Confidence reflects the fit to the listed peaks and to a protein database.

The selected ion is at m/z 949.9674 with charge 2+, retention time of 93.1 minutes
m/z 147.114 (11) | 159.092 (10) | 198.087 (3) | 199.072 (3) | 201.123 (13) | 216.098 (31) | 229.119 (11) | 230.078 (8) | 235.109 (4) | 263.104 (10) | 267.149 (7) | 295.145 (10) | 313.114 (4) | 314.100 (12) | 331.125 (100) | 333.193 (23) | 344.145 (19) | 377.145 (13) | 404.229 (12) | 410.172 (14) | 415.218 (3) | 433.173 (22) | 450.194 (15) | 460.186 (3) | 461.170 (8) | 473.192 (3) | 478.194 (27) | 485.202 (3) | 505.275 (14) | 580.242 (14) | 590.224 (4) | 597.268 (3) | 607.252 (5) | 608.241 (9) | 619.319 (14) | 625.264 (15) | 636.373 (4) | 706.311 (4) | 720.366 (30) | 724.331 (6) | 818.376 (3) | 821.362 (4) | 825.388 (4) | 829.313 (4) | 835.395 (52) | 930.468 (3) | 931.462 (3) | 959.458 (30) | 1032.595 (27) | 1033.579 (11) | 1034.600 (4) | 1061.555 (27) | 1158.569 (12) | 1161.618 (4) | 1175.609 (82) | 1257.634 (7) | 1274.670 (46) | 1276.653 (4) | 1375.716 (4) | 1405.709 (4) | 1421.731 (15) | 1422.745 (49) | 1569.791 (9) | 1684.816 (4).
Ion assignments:
y1 +K	147.114
y2 +W	333.193
y3 +A	404.229
y4 +T	505.275
y5 +N	619.319
y6 +T	720.366
y7 +D	835.395
y9 +LL	1061.555
y10 +N	1175.609
y11 +V	1274.670
y12 +F	1421.731
b2 +TN	216.098
b3 +D	331.125
b4 +F	478.194
b5 +F	625.264
b6 +V	724.331
y7-NH3	818.376
y8-H2O	930.468
y8-NH3	931.462
y10-NH3	1158.569
y11-NH3	1257.634
b2-H2O	198.087
b2-NH3	199.072
b3-H2O	313.114
b3-NH3	314.100
b4-H2O	460.186
b4-NH3	461.170
b5-H2O	607.252
b5-NH3	608.241
b6-H2O	706.311
a5	597.268
internal LD-CO	201.123
internal LD	229.119
internal ND	230.078
internal DF-CO	235.109
internal DF	263.104
internal FF-CO	267.149
internal FF	295.145
internal NDF	377.145
internal DFF	410.172
immonium W	159.092
Best match: TNDFFVNLLDTNTAWK (confidence 99%)
PTMs: none
Molecular formula: C87H127N21O27
Backbone bonds with an ion: 13 of 15
Taxon: Sordaria macrospora
Peptide ends: one end was not made by the enzyme
Residues whose order the peaks leave open: T1-N2

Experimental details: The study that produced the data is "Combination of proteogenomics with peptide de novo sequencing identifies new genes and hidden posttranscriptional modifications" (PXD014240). Sample from Sordaria macrospora. Conditions of this sample: strain: R19027 (wild type); genotype: wild type; genome: PRJNA391581; material: mycelium; time: 7 days; medium: BMM liquid medium; method: trypsin digestion, pH 8. The proteins were cleaved with trypsin.